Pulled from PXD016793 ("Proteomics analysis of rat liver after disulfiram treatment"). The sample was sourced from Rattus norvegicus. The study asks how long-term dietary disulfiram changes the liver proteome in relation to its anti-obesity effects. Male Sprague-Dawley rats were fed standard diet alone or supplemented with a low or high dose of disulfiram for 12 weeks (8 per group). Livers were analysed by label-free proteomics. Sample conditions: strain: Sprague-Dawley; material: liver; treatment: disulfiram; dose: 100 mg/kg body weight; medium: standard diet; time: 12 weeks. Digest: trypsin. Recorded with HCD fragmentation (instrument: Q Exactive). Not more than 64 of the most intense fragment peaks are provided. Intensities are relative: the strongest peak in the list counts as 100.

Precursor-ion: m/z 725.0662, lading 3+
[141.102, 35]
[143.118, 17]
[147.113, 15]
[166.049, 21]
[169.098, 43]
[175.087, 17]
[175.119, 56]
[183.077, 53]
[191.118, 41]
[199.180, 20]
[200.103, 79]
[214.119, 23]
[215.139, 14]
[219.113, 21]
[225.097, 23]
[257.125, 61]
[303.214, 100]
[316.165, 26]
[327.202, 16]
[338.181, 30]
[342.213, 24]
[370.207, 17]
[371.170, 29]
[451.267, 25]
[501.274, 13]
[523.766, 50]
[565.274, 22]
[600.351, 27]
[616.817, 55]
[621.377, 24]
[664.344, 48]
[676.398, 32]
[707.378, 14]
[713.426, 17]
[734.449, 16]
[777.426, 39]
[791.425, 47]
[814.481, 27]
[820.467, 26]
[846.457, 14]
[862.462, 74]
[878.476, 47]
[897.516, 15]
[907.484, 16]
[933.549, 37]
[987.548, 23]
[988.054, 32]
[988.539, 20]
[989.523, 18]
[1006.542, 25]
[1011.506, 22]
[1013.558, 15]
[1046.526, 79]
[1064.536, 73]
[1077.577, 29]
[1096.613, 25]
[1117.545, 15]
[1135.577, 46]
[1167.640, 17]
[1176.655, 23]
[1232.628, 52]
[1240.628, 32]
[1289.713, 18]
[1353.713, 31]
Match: AQGLISHIIYAQTLVM[+15.9949]DKR [near certain, 99%]
Mods: oxidation on M16
Chemical formula: C96H161N27O28S
Monoisotopic mass: 2172.1725 Da
Backbone bonds with an ion: 14 of 18
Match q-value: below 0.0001
Taxon: Rattus norvegicus
Measured neutral mass: 2172.177 Da
Peak identities:
[141.102, 35] ?
[143.118, 17] ?
[147.113, 15] ?
[166.049, 21] ?
[169.098, 43] ?
[175.087, 17] ?
[175.119, 56] y1
[183.077, 53] b2-17
[191.118, 41] ?
[199.180, 20] ?
[200.103, 79] b2
[214.119, 23] ?
[215.139, 14] ?
[219.113, 21] ?
[225.097, 23] ?
[257.125, 61] b3
[303.214, 100] y2
[316.165, 26] ?
[327.202, 16] ?
[338.181, 30] internal ISH
[342.213, 24] a4
[370.207, 17] b4
[371.170, 29] ?
[451.267, 25] internal LISH
[501.274, 13] y4-64
[523.766, 50] ?
[565.274, 22] y4
[600.351, 27] ?
[616.817, 55] ?
[621.377, 24] ?
[664.344, 48] y5
[676.398, 32] ?
[707.378, 14] b7
[713.426, 17] y6-64
[734.449, 16] ?
[777.426, 39] y6
[791.425, 47] ?
[814.481, 27] y7-64
[820.467, 26] b8
[846.457, 14] ?
[862.462, 74] ?
[878.476, 47] y7
[897.516, 15] ?
[907.484, 16] ?
[933.549, 37] b9
[987.548, 23] y17^2
[988.054, 32] y17^2 isotope
[988.539, 20] y8-18
[989.523, 18] y8-17
[1006.542, 25] y8
[1011.506, 22] ?
[1013.558, 15] ?
[1046.526, 79] ?
[1064.536, 73] ?
[1077.577, 29] y9
[1096.613, 25] b10
[1117.545, 15] ?
[1135.577, 46] ?
[1167.640, 17] b11
[1176.655, 23] ?
[1232.628, 52] ?
[1240.628, 32] y10
[1289.713, 18] y11-64
[1353.713, 31] y11